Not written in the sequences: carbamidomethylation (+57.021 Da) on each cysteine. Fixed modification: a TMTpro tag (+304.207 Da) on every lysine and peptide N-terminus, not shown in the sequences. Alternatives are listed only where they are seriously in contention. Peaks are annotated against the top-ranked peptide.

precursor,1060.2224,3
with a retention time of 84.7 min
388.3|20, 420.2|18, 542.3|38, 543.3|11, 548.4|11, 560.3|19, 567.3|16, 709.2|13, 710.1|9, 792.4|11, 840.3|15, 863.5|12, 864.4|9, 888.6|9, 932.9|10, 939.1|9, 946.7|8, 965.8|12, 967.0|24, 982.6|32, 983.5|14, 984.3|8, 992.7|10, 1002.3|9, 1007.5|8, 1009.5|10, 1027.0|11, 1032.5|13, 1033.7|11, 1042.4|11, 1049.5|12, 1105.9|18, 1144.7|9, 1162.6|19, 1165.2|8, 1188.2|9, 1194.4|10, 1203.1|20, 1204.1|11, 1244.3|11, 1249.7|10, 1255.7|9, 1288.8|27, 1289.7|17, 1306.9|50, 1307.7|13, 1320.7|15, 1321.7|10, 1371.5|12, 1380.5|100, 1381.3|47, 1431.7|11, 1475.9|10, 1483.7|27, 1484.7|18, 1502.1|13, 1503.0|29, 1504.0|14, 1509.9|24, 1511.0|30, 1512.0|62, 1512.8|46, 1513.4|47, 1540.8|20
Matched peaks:
* 388.3 = y3
* 420.2 = b1
* 542.3 = y5-H2O
* 560.3 = y5
* 567.3 = b2
* 792.4 = b5
* 863.5 = b6
* 965.8 = y19²⁺
* 1009.5 = y20²⁺
* 1049.5 = b8
* 1162.6 = b9
* 1194.4 = y24²⁺
* 1255.7 = y12-NH3
* 1306.9 = y27²⁺
* 1320.7 = b11
* 1321.7 = b11 iso1
* 1380.5 = y28²⁺
* 1483.7 = b12
* 1503.0 = b28²⁺
* 1512.8 = a13
* 1540.8 = b13
Peptide candidates:
1. DFPGAAGEISAYGPGLVSIAVVQDGDGRR (99%)
Intensity explained: 42% | Cleavages seen: 13 of 28 | Protein match: Band 4.1-like protein 2 (EPB41L2, O43491) | Location: 566-594 | Taxon: Homo sapiens | Residues whose order the peaks leave open: P3-A5, G7-E8, P14-D24, G25-D26, G27-R28

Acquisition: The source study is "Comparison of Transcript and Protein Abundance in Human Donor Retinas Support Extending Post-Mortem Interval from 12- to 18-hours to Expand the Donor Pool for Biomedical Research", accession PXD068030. The sample comes from Homo sapiens. Sample details: material: retina (macular punch inferior to fovea); mixed in multiplex: post-mortem interval 12 h and 18 h, 7 donors; fraction: high pH fraction 27% acetonitrile. Peptides were generated by digestion with trypsin. Fragmentation was carried out by CID, with Orbitrap Eclipse as the instrument. Fragment tolerance: 0.5 m/z.